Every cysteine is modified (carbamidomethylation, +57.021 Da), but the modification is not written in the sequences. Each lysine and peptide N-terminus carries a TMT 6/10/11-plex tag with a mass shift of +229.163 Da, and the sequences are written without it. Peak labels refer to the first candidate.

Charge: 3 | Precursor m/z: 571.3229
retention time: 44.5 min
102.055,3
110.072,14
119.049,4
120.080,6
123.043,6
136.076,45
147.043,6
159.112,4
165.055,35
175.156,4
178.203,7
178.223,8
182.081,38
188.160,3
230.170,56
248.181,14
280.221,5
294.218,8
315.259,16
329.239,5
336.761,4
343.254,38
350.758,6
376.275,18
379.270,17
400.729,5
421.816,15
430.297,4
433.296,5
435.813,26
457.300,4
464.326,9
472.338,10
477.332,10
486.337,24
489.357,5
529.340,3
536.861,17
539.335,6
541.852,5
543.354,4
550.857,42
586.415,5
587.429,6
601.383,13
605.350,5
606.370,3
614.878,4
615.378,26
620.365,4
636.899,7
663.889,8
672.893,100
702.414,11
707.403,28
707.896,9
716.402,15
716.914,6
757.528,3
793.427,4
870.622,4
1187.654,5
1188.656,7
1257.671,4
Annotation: 182.081 is y1+ +Y | 587.429 is b1+ +K | 294.218 is b1++ | 350.758 is b2++ +L | 757.528 is b3+ +G | 379.270 is b3++ | 870.622 is b4+ +L | 435.813 is b4++ | 486.337 is b5++ +T | 550.857 is b6++ +E | 615.378 is b7++ +E | 672.893 is b8++ +D | 716.402 is b9++ +S | 477.332 is b5-H2O++ | 541.852 is b6-H2O++ | 606.370 is b7-H2O++ | 663.889 is b8-H2O++ | 707.403 is b9-H2O++ | 707.896 is b9-NH3++ | 102.055 is imm. E | 136.076 is imm. Y | 230.170 is cleaved tag
Peptide call: KLGLTEEDSVY [confident]
Chemical formula: C71[13C]8H128N14[15N]2O25
Theoretical neutral mass: 1710.9446 Da
Intensity explained: 57%
Backbone bonds with an ion: 10 of 10
Source protein: Calsequestrin-1 (Casq1, O09165)
Location: 120-130
Organism: Mus musculus
Specificity: one end was not made by the enzyme
Order taken from the database: none

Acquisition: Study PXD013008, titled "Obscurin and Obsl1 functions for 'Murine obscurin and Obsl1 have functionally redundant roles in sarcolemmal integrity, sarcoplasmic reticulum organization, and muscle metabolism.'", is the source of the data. The sample is from Mus musculus. Recorded for this sample: run type: fraction series; material: soleus muscle. The proteins underwent trypsin digestion. Instrument and fragmentation method: LTQ Orbitrap Elite, HCD.